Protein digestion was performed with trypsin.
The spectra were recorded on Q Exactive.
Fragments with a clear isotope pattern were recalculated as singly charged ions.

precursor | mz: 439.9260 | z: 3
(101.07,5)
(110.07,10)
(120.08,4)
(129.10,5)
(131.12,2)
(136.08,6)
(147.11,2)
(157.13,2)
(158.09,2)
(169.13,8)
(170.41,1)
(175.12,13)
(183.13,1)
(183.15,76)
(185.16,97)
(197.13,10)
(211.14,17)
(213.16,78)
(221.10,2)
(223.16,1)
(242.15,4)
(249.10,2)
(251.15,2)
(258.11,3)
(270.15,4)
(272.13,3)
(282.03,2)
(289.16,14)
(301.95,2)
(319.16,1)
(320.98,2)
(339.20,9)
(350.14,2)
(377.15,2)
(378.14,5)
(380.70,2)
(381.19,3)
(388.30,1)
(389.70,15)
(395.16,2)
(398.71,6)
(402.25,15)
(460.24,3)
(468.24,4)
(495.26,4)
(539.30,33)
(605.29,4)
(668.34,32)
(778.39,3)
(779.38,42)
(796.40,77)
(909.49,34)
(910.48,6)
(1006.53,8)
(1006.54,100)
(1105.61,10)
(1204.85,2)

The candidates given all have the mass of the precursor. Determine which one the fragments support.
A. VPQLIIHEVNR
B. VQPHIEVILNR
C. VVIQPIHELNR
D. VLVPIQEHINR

It is D, VLVPIQEHINR. The b and y ions that match come to 3 for A, 3 for B, 5 for C and 12 for D.

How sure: near certain
Annotated peaks: y8 = 1006.54, a2 = 185.16, b2 = 213.16, y6 = 796.40, internal PI-CO = 183.15, y6-NH3 = 779.38, y7 = 909.49, y4 = 539.30, y5 = 668.34, internal PI = 211.14, y3 = 402.25, y6-H2O²⁺ = 389.70, y2 = 289.16, y1 = 175.12, y9 = 1105.61, immonium H = 110.07, internal VP = 197.13, internal PIQ = 339.20, internal VP-CO = 169.13, y6²⁺ = 398.71, immonium Q = 101.07, internal PIQE = 468.24, y8-NH3²⁺ = 495.26, internal IQ = 242.15, y4²⁺ = 270.15, y6-H2O = 778.39, y2-NH3 = 272.13, internal QE = 258.11, y1-NH3 = 158.09, internal QEH-H2O = 377.15, internal QEH = 395.16, internal HI = 251.15, internal HI-CO = 223.16